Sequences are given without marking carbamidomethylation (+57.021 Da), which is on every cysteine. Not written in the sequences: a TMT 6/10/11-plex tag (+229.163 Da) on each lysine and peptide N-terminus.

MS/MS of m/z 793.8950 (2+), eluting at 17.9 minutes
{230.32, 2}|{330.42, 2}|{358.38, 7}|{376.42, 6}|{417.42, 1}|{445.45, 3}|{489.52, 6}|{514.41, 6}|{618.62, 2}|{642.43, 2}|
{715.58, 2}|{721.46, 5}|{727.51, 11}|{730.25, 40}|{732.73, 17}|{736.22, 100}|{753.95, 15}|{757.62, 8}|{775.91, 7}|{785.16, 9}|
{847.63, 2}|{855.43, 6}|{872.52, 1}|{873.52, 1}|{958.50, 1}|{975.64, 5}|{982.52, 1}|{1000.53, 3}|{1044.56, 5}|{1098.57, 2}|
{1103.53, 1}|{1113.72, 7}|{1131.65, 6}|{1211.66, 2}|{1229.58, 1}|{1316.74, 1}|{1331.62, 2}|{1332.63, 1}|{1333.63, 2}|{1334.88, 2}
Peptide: QSS(+79.97)QDNELK
Estimated confidence: 95%
Modified residues: phosphorylation on S3
Calculated mass: 1585.7755 Da
Precursor error: -0.0 ppm
Taxon: Homo sapiens
Precursor neutral mass: 1585.775 Da
Order not fixed by the main ion series: Q1-S2
Peak labels: 376.42 -> y1 | 489.52 -> y2 | 618.62 -> y3 | 732.73 -> y4 | 847.63 -> y5 | 975.64 -> y6 | 445.45 -> b2 | 855.43 -> b5 | 1098.57 -> b7 | 715.58 -> y4-NH3 | 1044.56 -> y7-H3PO4 | 1131.65 -> y8-H3PO4 | 514.41 -> b3-H3PO4 | 642.43 -> b4-H3PO4 | 757.62 -> b5-H3PO4 | 1000.53 -> b7-H3PO4 | 1113.72 -> b8-H3PO4 | 330.42 -> a1 | 417.42 -> a2 | 785.16 -> precursor-H2O(2+)

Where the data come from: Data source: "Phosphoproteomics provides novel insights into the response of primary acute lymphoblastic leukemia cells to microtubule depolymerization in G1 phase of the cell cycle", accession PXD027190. Taxonomy: Homo sapiens. The enzyme used for digestion was trypsin. Acquisition was done on Orbitrap Fusion Lumos. Fragment m/z values are accurate only to about 0.5.